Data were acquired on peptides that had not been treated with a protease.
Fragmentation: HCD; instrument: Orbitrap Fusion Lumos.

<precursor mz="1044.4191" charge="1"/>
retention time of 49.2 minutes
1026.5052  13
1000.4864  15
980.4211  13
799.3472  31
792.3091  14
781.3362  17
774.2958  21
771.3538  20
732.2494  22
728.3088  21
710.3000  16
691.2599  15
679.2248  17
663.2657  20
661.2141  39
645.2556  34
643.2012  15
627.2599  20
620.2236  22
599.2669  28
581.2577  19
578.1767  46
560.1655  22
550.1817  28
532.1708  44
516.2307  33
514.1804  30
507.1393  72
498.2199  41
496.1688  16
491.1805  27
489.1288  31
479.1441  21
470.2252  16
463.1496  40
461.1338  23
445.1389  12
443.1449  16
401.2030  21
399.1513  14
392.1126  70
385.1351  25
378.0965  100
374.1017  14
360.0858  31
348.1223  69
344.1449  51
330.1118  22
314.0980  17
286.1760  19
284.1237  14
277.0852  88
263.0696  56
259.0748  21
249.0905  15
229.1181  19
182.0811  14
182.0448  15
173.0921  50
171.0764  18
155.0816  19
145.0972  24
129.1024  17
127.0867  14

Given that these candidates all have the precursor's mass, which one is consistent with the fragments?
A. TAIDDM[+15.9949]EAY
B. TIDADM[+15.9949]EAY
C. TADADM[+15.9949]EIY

A, sequence TAIDDM[+15.9949]EAY. The b and y ion matches total 7 for A, 5 for B and 2 for C.

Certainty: 99%
Interpreted peaks: 145.0972 is a2; 173.0921 is b2; 182.0811 is y1; 286.1760 is b3; 401.2030 is b4; 498.2199 is b5-H2O; 516.2307 is b5; 599.2669 is b6-CH4SO; 645.2556 is b6-H2O; 663.2657 is b6; 728.3088 is b7-CH4SO; 774.2958 is b7-H2O; 792.3091 is b7; 799.3472 is b8-CH4SO; 980.4211 is precursor-CH4SO